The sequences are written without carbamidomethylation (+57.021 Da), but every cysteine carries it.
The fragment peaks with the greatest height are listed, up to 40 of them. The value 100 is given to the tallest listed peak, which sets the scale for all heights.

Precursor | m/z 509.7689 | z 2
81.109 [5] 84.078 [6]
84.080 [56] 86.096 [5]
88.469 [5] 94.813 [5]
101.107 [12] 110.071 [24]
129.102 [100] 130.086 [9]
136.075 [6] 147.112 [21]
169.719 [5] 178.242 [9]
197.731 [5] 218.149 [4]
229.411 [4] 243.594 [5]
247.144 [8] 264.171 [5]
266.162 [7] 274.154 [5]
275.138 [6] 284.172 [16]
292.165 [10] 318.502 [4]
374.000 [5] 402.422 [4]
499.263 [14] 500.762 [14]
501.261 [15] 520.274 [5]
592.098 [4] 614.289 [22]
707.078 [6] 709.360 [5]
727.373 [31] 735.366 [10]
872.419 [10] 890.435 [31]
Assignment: KYIDGSAHK
Reliability: 99%
Runners-up: none
PTMs: none; Monoisotopic mass: 1017.5243 Da; Error: -1.1 ppm; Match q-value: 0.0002; Protein: RagB/SusD family nutrient uptake outer membrane protein (CUB97_06185, A0A2M8M9H4); Taxon: Prevotella intermedia; Measured neutral mass: 1017.523 Da
What each peak is:
147.112  y_1
284.172  y_2
499.263  y_5
614.289  y_6
727.373  y_7
890.435  y_8
292.165  b_2
520.274  b_4
735.366  b_7
872.419  b_8
129.102  y_1-H2O
130.086  y_1-NH3
266.162  y_2-H2O
709.360  y_7-H2O
274.154  b_2-H2O
275.138  b_2-NH3
101.107  a_1
264.171  a_2
500.762  precursor-H2O++
501.261  precursor-NH3++
84.080  imm. K-NH3
86.096  imm. L/I
110.071  imm. H
136.075  imm. Y

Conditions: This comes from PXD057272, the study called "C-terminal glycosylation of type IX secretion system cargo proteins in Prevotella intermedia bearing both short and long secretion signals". The sample was taken from Prevotella intermedia ATCC 25611 = DSM 20706. Sample details: strain: ATCC 25611; medium: brain-heart infusion and tryptic soy broth with hemin, vitamin K and cysteine; time: 24 h growth. Proteins were proteolysed with trypsin. Run on Orbitrap Fusion Lumos.